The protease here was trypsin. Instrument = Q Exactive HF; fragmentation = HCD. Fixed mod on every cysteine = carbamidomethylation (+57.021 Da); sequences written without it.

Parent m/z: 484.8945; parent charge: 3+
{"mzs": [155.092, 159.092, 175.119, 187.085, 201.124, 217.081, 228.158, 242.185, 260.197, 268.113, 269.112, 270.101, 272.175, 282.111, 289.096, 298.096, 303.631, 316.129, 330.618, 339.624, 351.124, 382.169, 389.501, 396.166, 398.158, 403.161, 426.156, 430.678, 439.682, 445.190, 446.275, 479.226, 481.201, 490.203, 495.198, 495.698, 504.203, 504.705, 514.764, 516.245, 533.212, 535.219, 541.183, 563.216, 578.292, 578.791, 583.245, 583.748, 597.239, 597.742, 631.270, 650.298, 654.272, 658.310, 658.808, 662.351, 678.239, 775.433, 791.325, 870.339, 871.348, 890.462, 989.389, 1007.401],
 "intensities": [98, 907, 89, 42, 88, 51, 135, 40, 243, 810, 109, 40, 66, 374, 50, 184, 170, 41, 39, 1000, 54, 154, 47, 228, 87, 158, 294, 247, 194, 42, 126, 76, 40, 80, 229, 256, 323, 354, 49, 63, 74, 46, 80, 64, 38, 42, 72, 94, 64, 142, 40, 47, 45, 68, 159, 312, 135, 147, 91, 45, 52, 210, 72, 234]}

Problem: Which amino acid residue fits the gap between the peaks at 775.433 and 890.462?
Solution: Observed difference: 115.029. Matching residue: aspartate (D). Residue mass: 115.027.

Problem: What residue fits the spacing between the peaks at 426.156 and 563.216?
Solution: Delta = 137.060; match: histidine (H) (residue mass 137.059).

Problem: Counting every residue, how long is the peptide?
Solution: Number of residues: 12.

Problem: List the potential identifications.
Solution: HCAGHDLSEWLK
Chance of being right: 99%
Not ruled out: none found

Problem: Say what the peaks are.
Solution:
339.624 b6²⁺
159.092 imm(W)
282.111 b5²⁺
504.705 b9²⁺+i
504.203 b9²⁺
662.351 y5
426.156 b4
495.698 b9-H2O²⁺+i
430.678 b8-H2O²⁺
260.197 y2
1007.401 b9
495.198 b9-H2O²⁺
396.166 b7²⁺
890.462 y7
439.682 b8²⁺
298.096 b2
403.161 SEW internal
775.433 y6
678.239 b6
446.275 y3
791.325 b7
201.124 LS internal
398.158 a4
989.389 b9-H2O
658.310 y11²⁺
597.239 b10²⁺
563.216 b5
516.245 LSEW internal
351.124 b3-H2O
217.081 SE internal
289.096 CAG internal
535.219 a5
445.190 DLSE internal
578.791 y10²⁺+i
316.129 EW internal
242.185 y2-H2O
270.101 a2
330.618 b6-H2O²⁺
578.292 y10²⁺

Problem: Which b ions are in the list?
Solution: b2, b4, b5, b6, b7, b8, b9 and b10.

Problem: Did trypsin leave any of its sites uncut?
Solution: No, none.